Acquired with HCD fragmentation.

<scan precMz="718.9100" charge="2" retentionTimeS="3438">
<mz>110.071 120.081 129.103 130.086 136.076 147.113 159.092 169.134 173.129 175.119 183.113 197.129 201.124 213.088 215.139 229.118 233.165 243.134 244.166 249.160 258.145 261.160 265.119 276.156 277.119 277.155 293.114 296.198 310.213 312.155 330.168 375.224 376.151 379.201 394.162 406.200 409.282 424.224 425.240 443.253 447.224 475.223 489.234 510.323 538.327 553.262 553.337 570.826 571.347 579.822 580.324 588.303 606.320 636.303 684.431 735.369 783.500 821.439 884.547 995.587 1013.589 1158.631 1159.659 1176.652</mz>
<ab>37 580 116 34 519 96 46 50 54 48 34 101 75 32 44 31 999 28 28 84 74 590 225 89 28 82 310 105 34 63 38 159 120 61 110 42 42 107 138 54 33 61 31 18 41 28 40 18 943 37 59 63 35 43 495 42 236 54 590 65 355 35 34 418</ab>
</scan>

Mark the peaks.
120.081 (imm F) | 129.103 (y_1-H2O) | 130.086 (y_1-NH3) | 136.076 (imm Y) | 147.113 (y_1) | 169.134 (int(PV-CO)) | 173.129 (int(TV-CO)) | 183.113 (int(TV-H2O)) | 197.129 (int(PV)) | 201.124 (int(TV)) | 229.118 (int(VE)) | 233.165 (a_2) | 249.160 (int(LY-CO)) | 258.145 (y_2-H2O) | 261.160 (b_2) | 265.119 (int(YE-CO)) | 276.156 (y_2) | 277.155 (int(LY)) | 293.114 (int(YE)) | 296.198 (int(PVV)) | 310.213 (int(VLP)) | 312.155 (int(ETV-H2O)) | 330.168 (int(ETV)) | 375.224 (y_3) | 376.151 (int(YET-H2O)) | 394.162 (int(YET)) | 406.200 (int(LYE)) | 409.282 (int(VLPV)) | 424.224 (b_3) | 425.240 (int(PVVE)) | 443.253 (int(ETVL)) | 553.262 (b_4) | 553.337 (y_5-H2O) | 571.347 (y_5) | 579.822 (y_10-H2O 2+) | 636.303 (b_5-H2O) | 684.431 (y_6) | 735.369 (b_6-H2O) | 783.500 (y_7) | 884.547 (y_8) | 995.587 (y_9-H2O) | 1013.589 (y_9) | 1176.652 (y_10)

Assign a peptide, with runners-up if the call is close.
FLYETVLPVVEK (confidence 99%)

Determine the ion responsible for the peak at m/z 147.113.
The m/z 147.113 peak is y_1, meaning the last residue (K), charge 1+.

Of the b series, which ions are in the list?
b2, b3 and b4.